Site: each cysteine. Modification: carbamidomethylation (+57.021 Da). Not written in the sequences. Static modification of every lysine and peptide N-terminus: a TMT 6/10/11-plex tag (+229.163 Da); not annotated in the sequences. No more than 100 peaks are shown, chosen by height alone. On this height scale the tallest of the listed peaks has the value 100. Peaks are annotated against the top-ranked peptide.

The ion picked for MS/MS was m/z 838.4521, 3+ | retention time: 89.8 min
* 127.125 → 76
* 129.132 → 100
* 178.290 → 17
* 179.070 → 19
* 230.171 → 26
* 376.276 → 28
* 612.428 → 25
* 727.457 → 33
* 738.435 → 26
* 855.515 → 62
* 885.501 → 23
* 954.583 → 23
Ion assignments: 376.276 is y1+; 738.435 is y5+; 885.501 is y6+; 612.428 is b4+; 727.457 is b5+; 855.515 is b6+; 954.583 is b7+; 230.171 is intact tag; 127.125 is tag reporter; 129.132 is tag reporter
Proposed peptide: IVGLDQVAGMNETAFGAAYK
Match probability: 90%
Could also be: none
Modified residues: only the fixed ones
Theoretical neutral mass: 2512.3401 Da
Error: -2.3 ppm
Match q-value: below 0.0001
Protein: Myosin-10 isoform X1 (myh10, A0A8M3BA62)
Protein positions: 666-685
Precursor neutral mass: 2512.334 Da
Stretches of unproven order: I1-L4, A8-A14, G16-Y19

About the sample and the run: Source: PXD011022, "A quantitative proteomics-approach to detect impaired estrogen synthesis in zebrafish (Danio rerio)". Source species: Danio rerio. Tissue homogenized in urea/thiourea/CHAPS/TEAB; TCEP reduction, iodoacetamide alkylation, overnight trypsin digestion; TMT-6plex labelling and pooling; nanoLC gradient 5–95% acetonitrile, data-dependent acquisition on Q Exactive. Experimental condition: material: testis; time: 21 days exposure. Proteolysis was carried out with trypsin. MS/MS acquired on Q Exactive.